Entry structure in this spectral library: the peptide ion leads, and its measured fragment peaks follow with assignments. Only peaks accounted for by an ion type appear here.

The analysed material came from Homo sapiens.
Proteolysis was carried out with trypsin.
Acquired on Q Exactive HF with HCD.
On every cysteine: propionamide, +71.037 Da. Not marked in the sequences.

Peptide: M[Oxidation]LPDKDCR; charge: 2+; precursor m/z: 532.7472
84.081 189 imm K-NH3
86.097 230 imm L/I
175.119 220 y1
233.131 999 a2
261.127 127 b2
349.165 508 y2
402.687 340 y6++
456.211 65 int(PDKD)
500.751 111 precursor-CH4SO++
592.288 122 y4
707.316 57 y5
804.361 481 y6
Confidence in the match: 99%

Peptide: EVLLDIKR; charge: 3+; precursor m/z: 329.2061
72.081 198 imm V
84.045 85 imm E-H2O
84.081 33 imm K-NH3
86.097 999 imm L/I
88.040 18 imm D
102.055 28 a1
175.118 136 y1
199.180 209 int(LL-CO)
201.123 108 a2
208.652 209 y3++
211.107 23 b2-H2O
227.174 49 int(LL)
229.117 53 b2
266.165 90 y4++
286.188 12 y2-NH3
303.213 116 y2
322.707 205 y5++
342.201 26 b3
379.248 81 y6++
416.296 128 y3
514.295 13 y4-NH3
531.323 242 y4
644.406 67 y5
Confidence in the match: 99%

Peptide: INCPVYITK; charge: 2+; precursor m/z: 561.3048
84.081 98 imm K-NH3
86.097 999 imm L/I
129.102 87 y1-H2O
130.086 57 y1-NH3
136.075 104 imm Y
147.112 95 y1
169.133 46 int(PV-CO)
197.128 88 int(PV)
200.138 42 a2
211.107 76 b2-NH3
228.133 154 b2
248.159 132 y2
261.100 88 int(NC-CO)
263.138 70 int(VY)
289.095 89 int(NC)
360.190 163 int(PVY)
361.243 53 y3
371.173 72 int(CPV)
402.177 67 b3
473.275 50 int(PVYI)
524.306 113 y4
534.236 49 int(CPVY)
623.375 36 y5
720.426 257 y6
894.473 78 y7
Confidence in the match: 99%

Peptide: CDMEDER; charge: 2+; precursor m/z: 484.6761
84.045 70 imm E-H2O
102.055 56 imm E
104.053 290 imm M
147.059 559 a1
158.093 79 y1-NH3
175.119 574 y1
290.081 297 b2
304.162 999 y2
419.188 179 y3
530.220 58 y4-H2O
548.231 164 y4
679.272 284 y5
794.294 78 y6
Confidence in the match: 99%

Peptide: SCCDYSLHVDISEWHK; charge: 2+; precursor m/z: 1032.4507
234.088 318 a2
262.084 667 b2
266.159 364 y2-H2O
284.171 994 y2
324.145 231 int(WH)
470.250 763 y3
551.157 358 b4
686.327 614 y5
799.408 719 y6
901.913 276 y14++
914.434 364 y7
1013.499 726 y8
1023.938 657 precursor-NH3++
1350.670 999 y11
1513.735 302 y12
1594.648 747 b13
1780.721 299 b14
Confidence in the match: 99%

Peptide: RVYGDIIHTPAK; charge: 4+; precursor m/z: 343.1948
110.071 244 imm H
112.087 99 imm R-NH3
120.081 343 b2-NH3++
129.102 195 y1-H2O
130.086 135 y1-NH3
136.075 999 imm Y
147.112 176 y1
201.123 111 y2-NH3
228.181 287 a2
239.113 60 int(HT)
251.149 73 int(IH)
256.176 442 b2
277.157 58 y5++
315.201 170 y3
391.243 61 a3
416.250 98 y4
419.239 86 b3
476.261 75 b4
535.296 79 y5-H2O
553.306 70 y5
591.287 67 b5
Confidence in the match: 99%